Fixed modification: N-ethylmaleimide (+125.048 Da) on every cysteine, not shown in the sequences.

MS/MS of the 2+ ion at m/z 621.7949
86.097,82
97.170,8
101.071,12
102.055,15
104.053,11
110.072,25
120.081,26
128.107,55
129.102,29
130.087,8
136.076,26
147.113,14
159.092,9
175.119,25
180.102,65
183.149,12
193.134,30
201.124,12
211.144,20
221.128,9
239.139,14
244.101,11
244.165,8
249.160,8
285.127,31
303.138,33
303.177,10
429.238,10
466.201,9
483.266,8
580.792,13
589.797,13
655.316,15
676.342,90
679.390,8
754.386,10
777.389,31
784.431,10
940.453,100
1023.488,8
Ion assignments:
175.12,y_1 +R
303.18,y_3 +AG
676.34,y_6 +PFE
777.39,y_7 +T
940.45,y_8 +Y
303.14,b_2 +(+42.01)-IM(+15.99)
466.20,b_3 +Y
1023.49,y_9-CH4SO
239.14,b_2-CH4SO
285.13,b_2-H2O
128.11,a_1
589.80,p-CH4SO²⁺
86.10,imm L/I
102.06,imm E
104.05,imm M
120.08,imm F
136.08,imm Y
Matches:
1. (+42.01)-IM(+15.99)YTPFEAGR (fairly high, 85%)
Modified residues: acetylation on the N-terminus and oxidation on M2 | Chemical formula: C56H83N13O17S | Mass error: +0.2 ppm | Share of listed intensity explained: 62% | Bonds covered: 5 of 9 | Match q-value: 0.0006 | Taxon: Drosophila melanogaster | Order not fixed by the main ion series: I1-M2, P5-E7, A8-G9

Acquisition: Organism(s): Drosophila melanogaster. Recorded for this sample: strain: S2R+; material: cells; genotype: control knockdown (lacZ dsRNA). Digestion of the proteins employed trypsin. Fragment spectra were generated by HCD and measured on Q Exactive Plus.